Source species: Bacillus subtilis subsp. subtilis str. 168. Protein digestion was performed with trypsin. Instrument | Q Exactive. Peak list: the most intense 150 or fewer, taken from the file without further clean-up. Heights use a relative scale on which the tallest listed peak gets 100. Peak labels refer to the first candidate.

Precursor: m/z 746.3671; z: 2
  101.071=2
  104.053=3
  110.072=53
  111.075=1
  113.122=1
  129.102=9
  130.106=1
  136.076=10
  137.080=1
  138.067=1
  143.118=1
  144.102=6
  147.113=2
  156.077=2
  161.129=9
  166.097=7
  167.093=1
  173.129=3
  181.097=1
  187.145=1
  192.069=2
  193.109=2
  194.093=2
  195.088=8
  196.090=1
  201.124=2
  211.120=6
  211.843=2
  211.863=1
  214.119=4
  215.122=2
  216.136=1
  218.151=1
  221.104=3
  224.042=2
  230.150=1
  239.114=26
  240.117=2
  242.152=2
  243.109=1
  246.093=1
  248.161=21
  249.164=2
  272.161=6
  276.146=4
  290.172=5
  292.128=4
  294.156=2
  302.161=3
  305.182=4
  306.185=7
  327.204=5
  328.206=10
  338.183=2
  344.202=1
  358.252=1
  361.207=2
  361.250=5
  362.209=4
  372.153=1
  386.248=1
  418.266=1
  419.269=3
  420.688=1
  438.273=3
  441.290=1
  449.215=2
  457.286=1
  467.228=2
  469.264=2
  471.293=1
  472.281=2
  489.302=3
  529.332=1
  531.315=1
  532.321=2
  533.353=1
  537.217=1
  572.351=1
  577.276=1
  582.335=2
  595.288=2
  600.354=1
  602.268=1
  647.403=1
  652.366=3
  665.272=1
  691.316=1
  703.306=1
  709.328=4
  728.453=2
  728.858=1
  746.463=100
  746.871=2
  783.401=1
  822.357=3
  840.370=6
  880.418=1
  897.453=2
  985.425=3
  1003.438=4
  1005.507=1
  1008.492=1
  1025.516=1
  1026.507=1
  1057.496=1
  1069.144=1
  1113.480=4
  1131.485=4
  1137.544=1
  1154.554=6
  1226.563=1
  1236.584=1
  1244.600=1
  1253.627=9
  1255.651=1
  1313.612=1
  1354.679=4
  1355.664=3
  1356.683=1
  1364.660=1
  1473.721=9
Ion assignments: -
Interpretation: none found